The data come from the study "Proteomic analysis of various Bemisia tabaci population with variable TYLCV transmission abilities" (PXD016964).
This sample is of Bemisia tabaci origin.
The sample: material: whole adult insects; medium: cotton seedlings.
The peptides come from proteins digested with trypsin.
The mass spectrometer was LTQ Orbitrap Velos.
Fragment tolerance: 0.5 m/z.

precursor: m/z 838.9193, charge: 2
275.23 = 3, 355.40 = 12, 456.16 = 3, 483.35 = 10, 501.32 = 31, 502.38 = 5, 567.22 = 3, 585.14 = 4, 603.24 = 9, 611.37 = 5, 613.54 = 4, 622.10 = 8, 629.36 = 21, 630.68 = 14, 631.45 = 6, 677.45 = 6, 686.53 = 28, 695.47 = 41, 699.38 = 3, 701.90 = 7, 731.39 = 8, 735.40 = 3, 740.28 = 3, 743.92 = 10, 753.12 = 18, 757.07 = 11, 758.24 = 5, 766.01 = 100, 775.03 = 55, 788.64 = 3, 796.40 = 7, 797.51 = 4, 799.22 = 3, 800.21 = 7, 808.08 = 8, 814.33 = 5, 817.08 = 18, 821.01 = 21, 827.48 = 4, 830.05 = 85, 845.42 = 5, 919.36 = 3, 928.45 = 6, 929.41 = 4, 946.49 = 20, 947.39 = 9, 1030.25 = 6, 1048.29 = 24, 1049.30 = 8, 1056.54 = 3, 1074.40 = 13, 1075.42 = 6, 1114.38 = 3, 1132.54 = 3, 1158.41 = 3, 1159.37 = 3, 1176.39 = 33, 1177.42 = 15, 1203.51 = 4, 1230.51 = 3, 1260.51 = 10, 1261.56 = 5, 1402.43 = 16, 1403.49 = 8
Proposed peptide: TADEGEKTSEKPEKK
How sure: 0.99
Other candidates: none
Formula: C69H117N19O29; Calculated monoisotopic mass: 1675.8265 Da; Bonds covered: 12 of 14; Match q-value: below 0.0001; From protein: Uncharacterized protein (BEMITA_LOCUS14304, A0A9P0CFS5); Protein's organism: Bemisia tabaci
Annotation:
766.01,b14^2+
830.05,p-18^2+
695.47,y12^2+
1176.39,b11
501.32,y4
1048.29,b10
629.36,y5
946.49,y8
753.12,y13^2+
1402.43,b13
1177.42,b11 isotope
630.68,y11^2+
1074.40,y9
743.92,y13-18^2+
1260.51,y11
603.24,b6
947.39,y8 isotope
1049.30,b10 isotope
1403.49,b13 isotope
1030.25,b10-18
1075.42,y9 isotope
928.45,y8-18
845.42,y7
814.33,b8-18
611.37,y5-18
1261.56,y11 isotope
502.38,y4 isotope
585.14,b6-18
1203.51,y10
456.16,b5-18
1159.37,b11-17
740.28,y6-18
275.23,y2
1056.54,y9-18
1158.41,b11-18
919.36,b9